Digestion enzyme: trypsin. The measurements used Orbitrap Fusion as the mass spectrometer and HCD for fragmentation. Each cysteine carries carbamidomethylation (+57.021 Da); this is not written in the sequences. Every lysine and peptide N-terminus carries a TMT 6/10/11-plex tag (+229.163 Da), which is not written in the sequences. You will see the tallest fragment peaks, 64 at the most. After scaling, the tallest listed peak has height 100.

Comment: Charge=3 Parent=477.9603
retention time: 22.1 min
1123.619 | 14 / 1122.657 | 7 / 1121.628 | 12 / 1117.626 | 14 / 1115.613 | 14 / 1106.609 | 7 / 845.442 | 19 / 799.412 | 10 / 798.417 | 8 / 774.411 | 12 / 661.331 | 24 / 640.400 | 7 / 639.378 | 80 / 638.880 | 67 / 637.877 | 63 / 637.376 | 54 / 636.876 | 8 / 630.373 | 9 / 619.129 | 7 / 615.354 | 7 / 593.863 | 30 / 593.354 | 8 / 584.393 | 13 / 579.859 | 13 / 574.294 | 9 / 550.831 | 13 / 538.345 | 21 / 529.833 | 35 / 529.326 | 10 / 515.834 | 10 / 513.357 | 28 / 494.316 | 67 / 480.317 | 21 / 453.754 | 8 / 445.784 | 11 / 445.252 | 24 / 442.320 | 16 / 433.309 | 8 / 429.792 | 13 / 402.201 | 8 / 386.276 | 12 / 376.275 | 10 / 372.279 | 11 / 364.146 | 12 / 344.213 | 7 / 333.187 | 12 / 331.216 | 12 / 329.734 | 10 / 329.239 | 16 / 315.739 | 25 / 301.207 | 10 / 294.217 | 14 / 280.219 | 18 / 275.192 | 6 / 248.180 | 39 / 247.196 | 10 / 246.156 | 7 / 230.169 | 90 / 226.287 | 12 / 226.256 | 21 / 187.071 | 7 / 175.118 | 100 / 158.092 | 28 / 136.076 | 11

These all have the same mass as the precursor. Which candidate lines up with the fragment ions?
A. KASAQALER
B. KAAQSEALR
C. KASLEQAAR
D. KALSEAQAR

D; KALSEAQAR.

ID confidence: 0.99
Matched peaks:
mz,ion
158.092,y1-NH3
175.118,y1
230.169,whole tag
246.156,y2
294.217,b1^2+
329.734,b2^2+
386.276,b3^2+
429.792,b4^2+
445.252,y4
494.316,b5^2+
529.833,b6^2+
574.294,y5
593.863,b7^2+
661.331,y6
774.411,y7
845.442,y8